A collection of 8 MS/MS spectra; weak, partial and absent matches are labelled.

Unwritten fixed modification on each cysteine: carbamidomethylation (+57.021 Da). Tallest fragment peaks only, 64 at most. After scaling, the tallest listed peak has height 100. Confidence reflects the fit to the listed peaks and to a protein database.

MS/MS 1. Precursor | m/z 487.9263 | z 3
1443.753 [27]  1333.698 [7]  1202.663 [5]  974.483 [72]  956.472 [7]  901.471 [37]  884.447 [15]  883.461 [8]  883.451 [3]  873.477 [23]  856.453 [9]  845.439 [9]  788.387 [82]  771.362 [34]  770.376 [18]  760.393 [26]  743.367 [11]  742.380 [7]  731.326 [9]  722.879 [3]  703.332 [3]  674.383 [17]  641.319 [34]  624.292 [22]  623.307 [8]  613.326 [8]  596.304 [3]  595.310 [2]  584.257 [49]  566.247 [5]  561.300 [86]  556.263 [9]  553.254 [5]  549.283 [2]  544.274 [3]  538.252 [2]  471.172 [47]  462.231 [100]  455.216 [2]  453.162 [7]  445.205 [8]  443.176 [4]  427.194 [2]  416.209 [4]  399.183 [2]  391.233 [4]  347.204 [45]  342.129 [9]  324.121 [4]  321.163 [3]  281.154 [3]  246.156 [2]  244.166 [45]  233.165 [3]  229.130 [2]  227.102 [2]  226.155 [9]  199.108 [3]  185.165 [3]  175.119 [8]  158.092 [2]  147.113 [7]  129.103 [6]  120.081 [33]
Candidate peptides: {"QMRPGAFLVN[+0.9840]TAR": "99%"}
PTMs: deamidation on N10
Calculated monoisotopic mass: 1460.7558 Da
Ions assigned:
imm(F) 120.08
y1-NH3 158.09
y1 175.12
y2-NH3 229.13
y2 246.16
y5++ 281.15
b6++ 321.16
y3 347.20
b3-NH3 399.18
b3 416.21
y4-NH3 445.21
y4 462.23
y5-NH3 544.27
b10-H2O++ 549.28
b5-NH3 553.25
y5 561.30
a6 613.33
b6-H2O 623.31
b6-NH3 624.29
b6 641.32
y6 674.38
a7 760.39
b7-H2O 770.38
b7-NH3 771.36
b7 788.39
a8 873.48
b8-H2O 883.46
b8-NH3 884.45
b8 901.47
y11 1202.66
y12 1333.70

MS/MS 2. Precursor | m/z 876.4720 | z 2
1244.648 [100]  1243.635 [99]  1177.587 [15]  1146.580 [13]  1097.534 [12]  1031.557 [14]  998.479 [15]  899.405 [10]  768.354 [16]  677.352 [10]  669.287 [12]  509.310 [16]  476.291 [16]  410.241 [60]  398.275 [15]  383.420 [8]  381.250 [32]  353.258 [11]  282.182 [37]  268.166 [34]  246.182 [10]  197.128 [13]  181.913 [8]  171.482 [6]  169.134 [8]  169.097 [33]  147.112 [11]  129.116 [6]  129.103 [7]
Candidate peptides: {"VPALQPN[+0.9840]NVENVMVVK": "90%"}
PTMs: deamidation on N7
Calculated monoisotopic mass: 1750.9288 Da
Organism: Trichoplusia ni
Ions assigned:
y1-H2O 129.10
y1 147.11
int(PA) 169.10
a2 169.13
b2 197.13
y2 246.18
b3 268.17
int(PAL) 282.18
a4 353.26
b4 381.25
int(PALQ) 410.24
y4 476.29
b5 509.31
int(PN[+0.9840]NVEN) 669.29
y12-H2O++ 677.35
y9 1031.56
y10 1146.58
b11 1177.59
y11 1243.64
y11 iso1 1244.65

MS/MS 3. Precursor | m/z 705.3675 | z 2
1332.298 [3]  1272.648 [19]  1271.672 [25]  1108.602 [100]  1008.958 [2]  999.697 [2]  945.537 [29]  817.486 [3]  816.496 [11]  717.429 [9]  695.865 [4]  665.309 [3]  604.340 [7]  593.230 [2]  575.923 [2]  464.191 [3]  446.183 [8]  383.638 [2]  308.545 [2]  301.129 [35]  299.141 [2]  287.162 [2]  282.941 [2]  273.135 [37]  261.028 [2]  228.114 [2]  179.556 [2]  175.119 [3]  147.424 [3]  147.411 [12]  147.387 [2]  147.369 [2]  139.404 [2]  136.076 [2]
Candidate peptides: {"HYYEVLSTQIR selected as M+1": "99%"}
PTMs: none
Calculated monoisotopic mass: 1407.7147 Da
Organism: Trichoplusia ni
Ions assigned:
imm(Y) 136.08
y1 175.12
a2 273.14
b2 301.13
b3-H2O 446.18
b3 464.19
b4 593.23
y5 604.34
p-H2O++ 695.87
y6 717.43
y7 816.50
y8 945.54
y9 1108.60
y10 1271.67

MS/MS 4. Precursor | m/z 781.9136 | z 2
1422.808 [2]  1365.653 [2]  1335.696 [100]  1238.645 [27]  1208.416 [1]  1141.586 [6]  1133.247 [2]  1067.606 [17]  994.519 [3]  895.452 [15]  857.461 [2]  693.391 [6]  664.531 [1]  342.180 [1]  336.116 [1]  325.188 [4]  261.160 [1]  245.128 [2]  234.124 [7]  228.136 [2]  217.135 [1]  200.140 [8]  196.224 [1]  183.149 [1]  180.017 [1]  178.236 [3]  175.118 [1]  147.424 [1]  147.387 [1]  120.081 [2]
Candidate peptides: {"NLPPFVSN[+0.9840]ELLYR": "98%"}
PTMs: deamidation on N8
Calculated monoisotopic mass: 1561.8140 Da
Ions assigned:
imm(F) 120.08
y1 175.12
a2 200.14
int(PF-CO) 217.14
b2 228.14
int(PF) 245.13
b3 325.19
int(PPF) 342.18
y5 693.39
y7 895.45
y8 994.52
y9 1141.59
y10 1238.65
y11 1335.70

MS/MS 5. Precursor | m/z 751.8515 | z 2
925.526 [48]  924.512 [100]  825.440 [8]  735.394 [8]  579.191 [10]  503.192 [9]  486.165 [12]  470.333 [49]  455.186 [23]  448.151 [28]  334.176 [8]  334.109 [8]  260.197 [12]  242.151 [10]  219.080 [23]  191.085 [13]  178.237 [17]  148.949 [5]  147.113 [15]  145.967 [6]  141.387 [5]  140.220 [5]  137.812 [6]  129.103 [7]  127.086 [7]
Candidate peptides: {"M[+15.9949]AN[+0.9840]NMPNNEPILK": "80%", "M[+15.9949]ANN[+0.9840]MPNNEPILK": "15%"}
The doubt is over which residue is modified.
Organism: Trichoplusia ni
Ions assigned for the first candidate:
y1-H2O 129.10
y1 147.11
a2 191.09
b2 219.08
y2 260.20
b3 334.11
b4 448.15
int(PNNE) 455.19
y4 470.33
b5 579.19
y8 924.51

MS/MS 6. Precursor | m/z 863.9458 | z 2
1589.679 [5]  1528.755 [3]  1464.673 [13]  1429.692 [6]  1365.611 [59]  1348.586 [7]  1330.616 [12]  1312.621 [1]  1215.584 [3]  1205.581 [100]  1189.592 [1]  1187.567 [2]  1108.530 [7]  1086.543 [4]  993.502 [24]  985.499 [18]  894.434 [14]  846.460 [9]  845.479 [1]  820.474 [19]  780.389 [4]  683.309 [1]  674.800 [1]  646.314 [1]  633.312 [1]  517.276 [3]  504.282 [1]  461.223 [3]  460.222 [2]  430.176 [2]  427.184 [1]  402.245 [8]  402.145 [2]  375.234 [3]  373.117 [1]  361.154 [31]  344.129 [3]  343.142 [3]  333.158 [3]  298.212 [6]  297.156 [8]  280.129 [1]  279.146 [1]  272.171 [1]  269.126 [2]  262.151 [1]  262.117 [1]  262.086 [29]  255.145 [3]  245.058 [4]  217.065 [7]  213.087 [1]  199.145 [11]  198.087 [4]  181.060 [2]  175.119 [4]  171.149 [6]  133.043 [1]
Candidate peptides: {"VVVVDETPLEEN[+0.9840]LNR": "95%"}
PTMs: deamidation on N12
Calculated monoisotopic mass: 1725.8785 Da
Organism: Trichoplusia ni
Ions assigned:
a2 171.15
y1 175.12
b2 199.15
b3 298.21
y3 402.25
y4 517.28
y5 646.31
y8 985.50
y9 1086.54
y10 1215.58
y11-H2O 1312.62
y11 1330.62
y12 1429.69
y13 1528.76

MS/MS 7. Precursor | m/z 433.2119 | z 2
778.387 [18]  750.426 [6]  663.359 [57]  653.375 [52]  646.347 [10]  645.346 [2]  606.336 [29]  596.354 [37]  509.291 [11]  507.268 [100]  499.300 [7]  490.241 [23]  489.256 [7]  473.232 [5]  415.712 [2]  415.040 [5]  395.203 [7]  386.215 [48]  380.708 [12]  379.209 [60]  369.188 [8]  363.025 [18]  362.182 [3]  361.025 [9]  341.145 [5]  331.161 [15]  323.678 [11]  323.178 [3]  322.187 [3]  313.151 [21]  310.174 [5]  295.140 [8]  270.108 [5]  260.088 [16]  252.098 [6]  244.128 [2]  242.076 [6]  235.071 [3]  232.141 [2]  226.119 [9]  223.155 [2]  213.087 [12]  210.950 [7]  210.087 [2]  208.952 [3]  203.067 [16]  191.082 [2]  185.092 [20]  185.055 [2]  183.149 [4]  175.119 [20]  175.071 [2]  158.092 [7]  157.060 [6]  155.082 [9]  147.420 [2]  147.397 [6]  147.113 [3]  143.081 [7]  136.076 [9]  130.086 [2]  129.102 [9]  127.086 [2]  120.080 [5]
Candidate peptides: {"SN[+0.9840]GVQGFR": "99%"}
PTMs: deamidation on N2
Calculated monoisotopic mass: 864.4090 Da
Ions assigned:
imm(F) 120.08
y1-NH3 158.09
a2 175.07
y1 175.12
b2-H2O 185.06
b2 203.07
b3-H2O 242.08
b3 260.09
y2 322.19
b4-H2O 341.15
y3-NH3 362.18
y3 379.21
y4-H2O 489.26
y4-NH3 490.24
y4 507.27
y5 606.34
y6 663.36
y7 778.39

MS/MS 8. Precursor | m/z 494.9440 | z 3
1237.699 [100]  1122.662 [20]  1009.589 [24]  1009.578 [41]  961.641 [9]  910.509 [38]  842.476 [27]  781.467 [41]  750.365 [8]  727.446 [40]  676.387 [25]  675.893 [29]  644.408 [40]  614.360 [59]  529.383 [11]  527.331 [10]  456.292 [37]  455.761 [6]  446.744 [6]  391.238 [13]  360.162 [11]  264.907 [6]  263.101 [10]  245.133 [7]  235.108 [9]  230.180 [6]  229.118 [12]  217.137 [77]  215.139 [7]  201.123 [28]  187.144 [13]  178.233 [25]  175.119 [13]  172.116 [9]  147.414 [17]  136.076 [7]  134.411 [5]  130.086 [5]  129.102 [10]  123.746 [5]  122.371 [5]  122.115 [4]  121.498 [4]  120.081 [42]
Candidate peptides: {"MLDIVEHDLLKR selected as M+1": "99%"}
PTMs: none
Calculated monoisotopic mass: 1480.8072 Da
Organism: Trichoplusia ni
Ions assigned:
y1 175.12
int(LD-CO) 201.12
a2 217.14
int(LD) 229.12
b2 245.13
b3 360.16
y6++ 391.24
y7++ 455.76
y4 529.38
y5 644.41
y11++ 675.89
y6 781.47
y7 910.51
y8 1009.58
y9 1122.66
y10 1237.70

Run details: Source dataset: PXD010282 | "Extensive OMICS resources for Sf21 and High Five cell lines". Species in the dataset: Spodoptera frugiperda and Trichoplusia ni. The peptides result from digestion with trypsin. Processing: isotope clusters collapsed and converted to charge 1; other peaks left as measured.